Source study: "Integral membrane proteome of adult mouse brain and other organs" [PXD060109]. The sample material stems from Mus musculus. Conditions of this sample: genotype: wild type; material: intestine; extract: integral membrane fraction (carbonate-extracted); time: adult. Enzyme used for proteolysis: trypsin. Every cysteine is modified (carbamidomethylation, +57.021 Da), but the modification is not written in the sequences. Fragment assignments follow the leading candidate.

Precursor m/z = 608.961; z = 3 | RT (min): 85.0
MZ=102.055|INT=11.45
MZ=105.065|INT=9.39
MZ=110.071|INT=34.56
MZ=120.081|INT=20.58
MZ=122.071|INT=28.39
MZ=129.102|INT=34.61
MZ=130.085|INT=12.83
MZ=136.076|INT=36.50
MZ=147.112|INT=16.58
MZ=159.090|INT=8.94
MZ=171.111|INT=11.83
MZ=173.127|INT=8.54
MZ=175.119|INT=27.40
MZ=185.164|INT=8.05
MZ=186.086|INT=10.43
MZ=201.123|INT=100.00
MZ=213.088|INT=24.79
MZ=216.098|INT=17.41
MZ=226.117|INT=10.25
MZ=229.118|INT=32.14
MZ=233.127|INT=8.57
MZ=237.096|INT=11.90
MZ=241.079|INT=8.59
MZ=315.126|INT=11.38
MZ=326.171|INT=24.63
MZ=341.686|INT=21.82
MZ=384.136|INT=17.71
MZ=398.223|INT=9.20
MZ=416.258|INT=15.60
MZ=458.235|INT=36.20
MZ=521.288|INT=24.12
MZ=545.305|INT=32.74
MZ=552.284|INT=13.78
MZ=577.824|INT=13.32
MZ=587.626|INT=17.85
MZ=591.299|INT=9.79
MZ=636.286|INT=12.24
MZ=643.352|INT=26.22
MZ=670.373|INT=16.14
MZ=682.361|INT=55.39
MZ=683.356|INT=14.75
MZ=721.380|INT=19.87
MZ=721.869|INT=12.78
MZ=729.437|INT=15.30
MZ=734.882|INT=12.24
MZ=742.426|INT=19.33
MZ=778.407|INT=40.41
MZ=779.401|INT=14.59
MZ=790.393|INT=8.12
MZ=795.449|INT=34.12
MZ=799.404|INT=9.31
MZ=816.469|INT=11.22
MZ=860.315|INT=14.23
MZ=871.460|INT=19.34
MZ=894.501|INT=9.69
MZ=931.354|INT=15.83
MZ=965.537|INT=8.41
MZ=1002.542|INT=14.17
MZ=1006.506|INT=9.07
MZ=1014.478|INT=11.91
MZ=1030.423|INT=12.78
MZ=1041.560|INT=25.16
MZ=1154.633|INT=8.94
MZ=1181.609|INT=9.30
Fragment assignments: 682.361 = y5, 778.407 = y6-NH3, 136.076 = immonium Y, 110.071 = immonium H, 795.449 = y6, 545.305 = y4, 175.119 = y1, 341.686 = y5(2+), 721.380 = y12(2+), 384.136 = b3, 931.354 = b8, 416.258 = y3, 860.315 = b7, 1030.423 = b9, 102.055 = immonium E, 894.501 = y7, 1181.609 = y10, 398.223 = y6(2+), 965.537 = y8
Peptide call: HS[Formyl]MPYTDAVLHEIQR [0.55]; alternatively [Formyl]-HSMPYTDAVLHEIQR [0.30]; alternatively something else [0.15]
Too few site-determining ions to place the modification firmly.